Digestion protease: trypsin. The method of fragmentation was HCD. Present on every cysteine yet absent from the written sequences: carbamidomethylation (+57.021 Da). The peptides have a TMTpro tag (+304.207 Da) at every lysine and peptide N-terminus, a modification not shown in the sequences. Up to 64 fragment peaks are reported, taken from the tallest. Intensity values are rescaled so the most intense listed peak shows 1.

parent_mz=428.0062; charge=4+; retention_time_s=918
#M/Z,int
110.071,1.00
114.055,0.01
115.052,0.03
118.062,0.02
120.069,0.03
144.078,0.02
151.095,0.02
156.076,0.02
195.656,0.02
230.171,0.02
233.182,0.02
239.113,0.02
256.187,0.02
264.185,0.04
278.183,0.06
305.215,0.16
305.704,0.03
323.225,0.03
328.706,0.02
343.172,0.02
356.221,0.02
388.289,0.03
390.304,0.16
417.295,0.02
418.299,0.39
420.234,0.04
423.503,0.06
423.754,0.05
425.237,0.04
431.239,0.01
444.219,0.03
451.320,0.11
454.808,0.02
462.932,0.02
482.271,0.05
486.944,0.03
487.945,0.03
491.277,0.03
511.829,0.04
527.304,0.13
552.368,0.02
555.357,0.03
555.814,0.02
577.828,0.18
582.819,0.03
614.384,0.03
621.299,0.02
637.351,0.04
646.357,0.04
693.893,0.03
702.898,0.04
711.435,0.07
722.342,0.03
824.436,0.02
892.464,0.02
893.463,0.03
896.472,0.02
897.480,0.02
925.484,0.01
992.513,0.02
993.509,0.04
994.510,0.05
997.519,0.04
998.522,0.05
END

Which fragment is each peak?
110.071: H immonium; 239.113: int HT; 278.183: b2 2+; 305.215: whole tag; 328.706: b3 2+; 343.172: int GER; 356.221: y3 2+; 390.304: a1; 418.299: b1; 420.234: b8 3+; 423.503: prec-H2O 4+; 423.754: prec-H2O 4+ M+1; 431.239: y8 3+; 444.219: int TGER; 451.320: y1; 491.277: b6-NH3 2+; 527.304: y6 2+; 555.357: b2; 577.828: y7 2+; 614.384: y2; 637.351: y8-H2O 2+; 646.357: y8 2+; 711.435: y3

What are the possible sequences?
{"IHTGERPYK": 0.90, "LHTGERPYK": 0.10}

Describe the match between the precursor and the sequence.
From the calculated m/z, 428.0052, an error of +2.3 ppm follows.

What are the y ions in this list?
y1, y2, y3, y6, y7 and y8.